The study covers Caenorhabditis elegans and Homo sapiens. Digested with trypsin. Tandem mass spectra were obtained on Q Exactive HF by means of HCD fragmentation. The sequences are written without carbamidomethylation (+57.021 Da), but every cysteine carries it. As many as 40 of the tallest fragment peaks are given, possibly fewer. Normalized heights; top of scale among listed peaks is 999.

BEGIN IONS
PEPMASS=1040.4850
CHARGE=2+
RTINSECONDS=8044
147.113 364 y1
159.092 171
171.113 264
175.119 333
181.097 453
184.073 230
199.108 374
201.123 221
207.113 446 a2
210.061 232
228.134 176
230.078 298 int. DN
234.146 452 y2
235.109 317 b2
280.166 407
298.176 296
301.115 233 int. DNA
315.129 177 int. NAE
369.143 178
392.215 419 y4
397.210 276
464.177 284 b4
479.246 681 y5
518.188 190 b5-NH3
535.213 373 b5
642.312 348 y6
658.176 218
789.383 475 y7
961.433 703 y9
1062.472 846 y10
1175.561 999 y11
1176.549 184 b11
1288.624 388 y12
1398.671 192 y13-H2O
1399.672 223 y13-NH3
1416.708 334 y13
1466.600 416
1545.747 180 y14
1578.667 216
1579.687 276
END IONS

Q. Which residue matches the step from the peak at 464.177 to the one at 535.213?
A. The residue mass of alanine (A) is 71.037, which matches the gap of 71.036.

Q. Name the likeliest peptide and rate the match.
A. AYDNAEQLLTGDFYSGTSK [confident, 99%]

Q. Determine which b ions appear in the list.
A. b2, b4, b5 and b11.